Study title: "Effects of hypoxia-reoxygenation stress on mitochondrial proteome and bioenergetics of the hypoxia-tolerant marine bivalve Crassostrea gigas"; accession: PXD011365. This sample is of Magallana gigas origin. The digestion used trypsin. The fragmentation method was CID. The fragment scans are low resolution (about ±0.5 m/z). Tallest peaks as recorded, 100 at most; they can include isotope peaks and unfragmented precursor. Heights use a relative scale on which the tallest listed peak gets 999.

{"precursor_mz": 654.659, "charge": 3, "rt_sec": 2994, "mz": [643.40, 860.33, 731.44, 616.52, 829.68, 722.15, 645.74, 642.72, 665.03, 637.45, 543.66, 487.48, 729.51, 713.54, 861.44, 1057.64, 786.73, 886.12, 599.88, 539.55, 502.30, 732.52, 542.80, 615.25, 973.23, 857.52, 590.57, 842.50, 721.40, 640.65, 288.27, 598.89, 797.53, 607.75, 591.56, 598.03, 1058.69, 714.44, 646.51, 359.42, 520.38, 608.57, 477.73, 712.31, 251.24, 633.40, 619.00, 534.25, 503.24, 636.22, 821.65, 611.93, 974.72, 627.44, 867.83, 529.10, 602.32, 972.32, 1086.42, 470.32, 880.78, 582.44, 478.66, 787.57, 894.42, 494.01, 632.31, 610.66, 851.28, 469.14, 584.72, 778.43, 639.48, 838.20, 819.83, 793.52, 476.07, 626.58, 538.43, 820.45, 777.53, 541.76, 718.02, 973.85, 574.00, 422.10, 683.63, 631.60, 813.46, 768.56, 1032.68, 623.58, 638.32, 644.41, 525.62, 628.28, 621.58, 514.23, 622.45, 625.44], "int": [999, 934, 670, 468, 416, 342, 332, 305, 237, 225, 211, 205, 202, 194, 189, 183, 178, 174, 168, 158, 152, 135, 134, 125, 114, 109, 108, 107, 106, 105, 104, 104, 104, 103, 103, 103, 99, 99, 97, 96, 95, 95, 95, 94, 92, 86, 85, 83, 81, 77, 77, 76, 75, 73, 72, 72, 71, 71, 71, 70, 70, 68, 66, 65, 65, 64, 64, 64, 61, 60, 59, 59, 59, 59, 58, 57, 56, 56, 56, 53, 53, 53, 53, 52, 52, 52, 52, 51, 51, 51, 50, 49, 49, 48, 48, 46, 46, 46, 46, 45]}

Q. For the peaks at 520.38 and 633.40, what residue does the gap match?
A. For a gap of 113.02, the match is leucine or isoleucine (L/I), with residue mass 113.08.

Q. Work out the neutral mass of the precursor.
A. Evaluating 3 × (m/z − 1.00728) gives 1960.955 Da.

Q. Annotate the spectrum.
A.
288.27,y2+
359.42,y3+
487.48,y4+ or y8++
502.30,b4-H2O+
520.38,b4+
615.25,b5-H2O+
616.52,y5+ or b10++
633.40,b5+
722.15,y12++
729.51,b12-H2O++ or b6-H2O+
731.44,y6+
732.52,y6+ 13C
786.73,y13++
842.50,y7-H2O+
857.52,b7-H2O+
860.33,y7+ or y14++

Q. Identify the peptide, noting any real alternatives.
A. QDFELNKNLEDEQAIR [confident, 99%]

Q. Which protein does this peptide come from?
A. LYR motif-containing protein 2 (A0A8W8JE80), residues 50 to 65.

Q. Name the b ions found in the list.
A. b4 and b5.

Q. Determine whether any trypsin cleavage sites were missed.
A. The peptide has 1, after K7.

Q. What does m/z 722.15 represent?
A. The peak at m/z 722.15 belongs to y12++, i.e. the last 12 residues (LNKNLEDEQAIR), charge 2+.